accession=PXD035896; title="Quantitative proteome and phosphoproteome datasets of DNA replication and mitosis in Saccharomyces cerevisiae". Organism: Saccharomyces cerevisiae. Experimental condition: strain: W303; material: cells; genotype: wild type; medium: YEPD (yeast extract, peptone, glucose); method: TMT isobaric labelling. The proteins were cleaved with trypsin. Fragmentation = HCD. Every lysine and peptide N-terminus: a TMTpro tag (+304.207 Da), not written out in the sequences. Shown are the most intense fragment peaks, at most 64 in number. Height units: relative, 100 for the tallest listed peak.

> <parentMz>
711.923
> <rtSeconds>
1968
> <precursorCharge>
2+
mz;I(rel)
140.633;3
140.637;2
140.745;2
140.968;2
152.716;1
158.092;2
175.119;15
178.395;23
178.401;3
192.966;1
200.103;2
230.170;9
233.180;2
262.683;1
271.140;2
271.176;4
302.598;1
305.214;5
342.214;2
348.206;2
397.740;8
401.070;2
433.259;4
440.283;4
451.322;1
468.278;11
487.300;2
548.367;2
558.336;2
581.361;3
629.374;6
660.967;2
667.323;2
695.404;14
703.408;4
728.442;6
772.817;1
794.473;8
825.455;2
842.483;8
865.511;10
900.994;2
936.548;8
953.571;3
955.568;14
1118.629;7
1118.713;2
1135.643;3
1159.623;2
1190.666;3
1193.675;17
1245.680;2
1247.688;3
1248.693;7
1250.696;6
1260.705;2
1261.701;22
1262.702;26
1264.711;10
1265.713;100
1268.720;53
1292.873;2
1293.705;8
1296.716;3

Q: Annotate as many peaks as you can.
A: 158.092 [y1-NH3] | 175.119 [y1] | 271.140 [int(AAQ)] | 271.176 [y2-NH3] | 305.214 [whole tag] | 342.214 [y3-NH3] | 440.283 [a1] | 468.278 [b1] | 487.300 [y4] | 558.336 [y5] | 581.361 [b2] | 629.374 [y6] | 695.404 [b3] | 703.408 [precursor-NH3²⁺] | 728.442 [y7] | 794.473 [b4] | 825.455 [y8-NH3] | 842.483 [y8] | 865.511 [b5] | 936.548 [b6] | 955.568 [y9] | 1135.643 [b8]

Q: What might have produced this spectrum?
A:
- YLNVAAQAIR (prob. 0.99)